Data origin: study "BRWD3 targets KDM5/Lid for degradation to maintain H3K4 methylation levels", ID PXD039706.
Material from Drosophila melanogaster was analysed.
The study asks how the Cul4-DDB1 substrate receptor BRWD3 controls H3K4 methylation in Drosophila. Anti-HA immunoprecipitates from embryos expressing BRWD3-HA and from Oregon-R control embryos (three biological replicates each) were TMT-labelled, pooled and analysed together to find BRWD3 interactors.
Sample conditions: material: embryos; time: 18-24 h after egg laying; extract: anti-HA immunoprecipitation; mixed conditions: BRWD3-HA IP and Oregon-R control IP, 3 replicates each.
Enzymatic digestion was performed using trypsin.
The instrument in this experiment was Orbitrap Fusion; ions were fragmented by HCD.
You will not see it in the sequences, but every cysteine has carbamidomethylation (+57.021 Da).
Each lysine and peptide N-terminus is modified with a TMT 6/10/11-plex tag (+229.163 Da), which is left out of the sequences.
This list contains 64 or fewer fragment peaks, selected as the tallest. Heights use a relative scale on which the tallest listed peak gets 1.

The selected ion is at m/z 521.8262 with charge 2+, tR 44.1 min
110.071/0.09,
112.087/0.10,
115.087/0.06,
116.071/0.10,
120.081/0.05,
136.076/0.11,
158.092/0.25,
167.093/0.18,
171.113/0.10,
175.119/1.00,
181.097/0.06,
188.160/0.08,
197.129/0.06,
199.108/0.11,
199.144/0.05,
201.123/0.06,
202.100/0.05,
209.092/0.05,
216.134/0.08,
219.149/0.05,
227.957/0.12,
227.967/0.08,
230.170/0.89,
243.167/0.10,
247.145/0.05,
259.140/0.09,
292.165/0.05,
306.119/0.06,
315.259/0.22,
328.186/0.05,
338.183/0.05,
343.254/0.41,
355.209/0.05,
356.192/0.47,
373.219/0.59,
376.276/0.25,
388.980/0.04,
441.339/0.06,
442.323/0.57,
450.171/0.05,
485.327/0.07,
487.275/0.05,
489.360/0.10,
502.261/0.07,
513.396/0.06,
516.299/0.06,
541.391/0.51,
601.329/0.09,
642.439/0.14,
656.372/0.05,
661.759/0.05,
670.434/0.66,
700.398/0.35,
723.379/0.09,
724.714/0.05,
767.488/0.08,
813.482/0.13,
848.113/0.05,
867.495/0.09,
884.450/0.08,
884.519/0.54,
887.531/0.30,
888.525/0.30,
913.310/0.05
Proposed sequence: IVVEPTR (prob. 0.99)
Modifications: only the fixed ones | Intensity explained: 64% | Bonds covered: 6 of 6 | Protein match: JIL-1 anchoring and stabilizing protein, isoform A (Jasper, Q9VAA9) | Protein positions: 289-295 | Species: Drosophila melanogaster
Fragment assignments: 112.087 [R-NH3 immonium]; 158.092 [y1-NH3]; 171.113 [internal PT-CO]; 175.119 [y1]; 181.097 [internal PT-H2O]; 199.108 [internal PT]; 199.144 [internal VV]; 230.170 [tag ion]; 259.140 [y2-NH3]; 292.165 [y5-H2O++]; 315.259 [a1]; 328.186 [internal VVE]; 343.254 [b1]; 355.209 [y3-H2O]; 356.192 [y3-NH3]; 373.219 [y3]; 442.323 [b2]; 502.261 [y4]; 513.396 [a3]; 541.391 [b3]; 601.329 [y5]; 642.439 [a4]; 670.434 [b4]; 700.398 [y6]; 767.488 [b5]